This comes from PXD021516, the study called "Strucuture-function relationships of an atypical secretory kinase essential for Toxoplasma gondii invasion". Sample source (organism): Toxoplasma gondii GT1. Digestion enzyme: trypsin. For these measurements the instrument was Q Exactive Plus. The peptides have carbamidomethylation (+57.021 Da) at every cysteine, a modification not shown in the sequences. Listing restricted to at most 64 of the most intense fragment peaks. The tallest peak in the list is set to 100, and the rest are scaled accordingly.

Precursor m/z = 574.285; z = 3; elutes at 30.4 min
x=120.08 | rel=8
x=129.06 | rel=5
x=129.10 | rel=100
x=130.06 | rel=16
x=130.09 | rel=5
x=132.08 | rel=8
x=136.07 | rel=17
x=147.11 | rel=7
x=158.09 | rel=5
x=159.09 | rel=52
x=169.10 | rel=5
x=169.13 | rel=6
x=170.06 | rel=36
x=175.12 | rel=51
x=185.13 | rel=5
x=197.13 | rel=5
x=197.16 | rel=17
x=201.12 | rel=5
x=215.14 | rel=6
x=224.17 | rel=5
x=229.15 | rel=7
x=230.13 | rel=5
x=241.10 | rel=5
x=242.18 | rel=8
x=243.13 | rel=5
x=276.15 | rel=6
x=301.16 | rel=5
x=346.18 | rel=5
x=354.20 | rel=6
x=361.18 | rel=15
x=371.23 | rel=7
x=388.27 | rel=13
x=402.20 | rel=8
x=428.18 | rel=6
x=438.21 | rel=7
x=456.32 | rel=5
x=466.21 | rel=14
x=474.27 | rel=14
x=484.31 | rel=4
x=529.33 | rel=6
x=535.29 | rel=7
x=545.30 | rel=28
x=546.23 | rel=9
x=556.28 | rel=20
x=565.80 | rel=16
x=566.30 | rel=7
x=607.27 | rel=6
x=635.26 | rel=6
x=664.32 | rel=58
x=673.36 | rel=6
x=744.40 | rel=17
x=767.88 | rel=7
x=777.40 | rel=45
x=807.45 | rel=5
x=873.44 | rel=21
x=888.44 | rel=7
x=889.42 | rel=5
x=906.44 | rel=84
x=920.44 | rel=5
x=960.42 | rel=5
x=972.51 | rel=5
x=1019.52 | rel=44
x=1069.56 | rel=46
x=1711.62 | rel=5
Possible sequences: {"WAEQHPVEAQAIADR": "99%"}
PTMs: none
Elemental formula: C75H113N23O24
Protein: protein disulfide-isomerase (TGGT1_238040A, S7W691)
Position in protein: 484-498
Measured neutral mass: 1719.833 Da
Residues the ladder does not order: A2-H5, A13-D14
Explained peaks: 158.09 = y1-17, 159.09 = immonium W, 175.12 = y1, 230.13 = a2, 361.18 = y3, 466.21 = int. AEQH, 474.27 = y4, 535.29 = y10^2, 545.30 = y5, 635.26 = b5-17, 673.36 = y6, 744.40 = y7, 767.88 = y14^2, 873.44 = y8, 960.42 = b8-17, 972.51 = y9, 1069.56 = y10